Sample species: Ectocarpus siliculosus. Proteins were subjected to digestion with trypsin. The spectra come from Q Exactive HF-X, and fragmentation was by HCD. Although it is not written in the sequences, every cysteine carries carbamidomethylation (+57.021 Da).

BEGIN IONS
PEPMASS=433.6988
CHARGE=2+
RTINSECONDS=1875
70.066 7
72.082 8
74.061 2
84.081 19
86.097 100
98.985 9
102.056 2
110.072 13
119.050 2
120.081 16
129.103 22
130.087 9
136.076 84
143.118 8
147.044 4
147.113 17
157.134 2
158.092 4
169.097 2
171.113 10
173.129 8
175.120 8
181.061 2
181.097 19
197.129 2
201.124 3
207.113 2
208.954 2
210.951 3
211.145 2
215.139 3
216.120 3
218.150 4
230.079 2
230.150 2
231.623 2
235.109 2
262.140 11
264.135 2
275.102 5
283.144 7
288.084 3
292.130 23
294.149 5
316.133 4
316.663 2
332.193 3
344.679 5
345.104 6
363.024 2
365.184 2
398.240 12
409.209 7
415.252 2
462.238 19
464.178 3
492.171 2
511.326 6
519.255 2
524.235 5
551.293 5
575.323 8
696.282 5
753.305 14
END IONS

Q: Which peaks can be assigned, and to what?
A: y1 (147.113); y2 (262.140); y3 (409.209); y4 (524.235); y6 (696.282); y7 (753.305); b2 (171.113); y1-H2O (129.103); y1-NH3 (130.087); a2 (143.118); internal GGD (230.079); internal GDD (288.084); internal GGDD (345.104); Imm-K-NH3 (84.081); Imm-L/I (86.097); Imm-F (120.081)

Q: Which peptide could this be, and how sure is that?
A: LGGDDFDK (99%)

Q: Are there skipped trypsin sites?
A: None.

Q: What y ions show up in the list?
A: y1, y2, y3, y4, y6 and y7.